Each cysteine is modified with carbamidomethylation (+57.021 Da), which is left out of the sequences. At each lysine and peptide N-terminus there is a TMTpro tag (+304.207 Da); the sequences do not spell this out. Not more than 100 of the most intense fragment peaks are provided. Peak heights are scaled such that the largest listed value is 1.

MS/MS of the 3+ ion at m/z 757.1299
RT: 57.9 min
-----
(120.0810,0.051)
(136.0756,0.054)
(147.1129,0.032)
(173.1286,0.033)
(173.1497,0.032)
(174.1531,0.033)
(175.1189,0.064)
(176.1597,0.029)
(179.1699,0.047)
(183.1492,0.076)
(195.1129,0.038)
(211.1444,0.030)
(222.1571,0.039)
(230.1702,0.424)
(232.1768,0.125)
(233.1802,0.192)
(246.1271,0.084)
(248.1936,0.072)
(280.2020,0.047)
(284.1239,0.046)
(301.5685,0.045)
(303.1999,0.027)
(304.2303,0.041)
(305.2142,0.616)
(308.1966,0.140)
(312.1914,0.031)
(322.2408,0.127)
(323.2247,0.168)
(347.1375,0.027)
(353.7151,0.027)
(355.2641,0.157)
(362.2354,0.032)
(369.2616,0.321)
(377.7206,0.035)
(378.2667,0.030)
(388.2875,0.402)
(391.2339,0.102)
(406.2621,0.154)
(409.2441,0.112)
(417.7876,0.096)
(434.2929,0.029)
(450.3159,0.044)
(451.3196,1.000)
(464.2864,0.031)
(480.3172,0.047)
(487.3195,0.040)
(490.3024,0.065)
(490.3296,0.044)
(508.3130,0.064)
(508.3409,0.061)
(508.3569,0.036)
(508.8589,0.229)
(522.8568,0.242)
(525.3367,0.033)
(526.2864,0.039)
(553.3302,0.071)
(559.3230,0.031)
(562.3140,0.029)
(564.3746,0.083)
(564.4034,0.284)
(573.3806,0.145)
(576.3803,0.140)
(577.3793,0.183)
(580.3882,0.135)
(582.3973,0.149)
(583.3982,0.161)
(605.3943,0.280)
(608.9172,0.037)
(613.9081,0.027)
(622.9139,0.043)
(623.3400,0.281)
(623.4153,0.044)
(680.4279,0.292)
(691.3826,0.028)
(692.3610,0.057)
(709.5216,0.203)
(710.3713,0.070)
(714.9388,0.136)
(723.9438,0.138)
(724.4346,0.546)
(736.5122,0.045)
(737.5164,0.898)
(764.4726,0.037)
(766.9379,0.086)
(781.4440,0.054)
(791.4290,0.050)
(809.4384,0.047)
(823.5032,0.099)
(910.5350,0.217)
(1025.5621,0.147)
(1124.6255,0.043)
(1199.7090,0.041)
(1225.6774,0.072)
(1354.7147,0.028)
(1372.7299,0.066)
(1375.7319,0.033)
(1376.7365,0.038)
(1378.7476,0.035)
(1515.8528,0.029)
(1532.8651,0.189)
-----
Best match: KPPITVDSVCLK, 0.99
Mods: only the fixed ones
Formula: C84[13C]21H180N18[15N]6O27S
Calculated monoisotopic mass: 2268.3697 Da
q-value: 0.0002
Precursor neutral mass: 2268.368 Da
Residues whose order the peaks leave open: P3-I4
Peak annotations: 183.1492: PI-CO internal | 195.1129: PP internal | 211.1444: PI internal | 305.2142: intact tag | 308.1966: PPI internal | 312.1914: PIT internal | 347.1375: SVC internal | 369.2616: b(1)++ | 409.2441: PPIT internal | 417.7876: b(2)++ | 434.2929: y(1)-NH3 | 451.3196: y(1) | 508.3130: PPITV internal | 522.8568: b(4)++ | 526.2864: PITVD internal | 564.3746: b(5)-H2O++ | 564.4034: y(2) | 573.3806: b(5)++ | 613.9081: b(6)-H2O++ | 622.9139: b(6)++ | 623.3400: PPITVD internal | 623.4153: b(6)++ isotope | 680.4279: b(7)++ | 709.5216: a(1) | 714.9388: b(8)-H2O++ | 723.9438: b(8)++ | 724.4346: y(3) | 737.5164: b(1) | 764.4726: b(9)-H2O++ | 766.9379: y(11)++ | 823.5032: y(4) | 910.5350: y(5) | 1025.5621: y(6) | 1124.6255: y(7) | 1225.6774: y(8) | 1515.8528: y(11)-NH3 | 1532.8651: y(11)

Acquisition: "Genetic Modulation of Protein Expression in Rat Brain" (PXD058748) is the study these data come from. The analysed material came from Rattus norvegicus. Sample details: material: whole brain. enzyme=trypsin. Spectra from Orbitrap Fusion, fragmentation method HCD.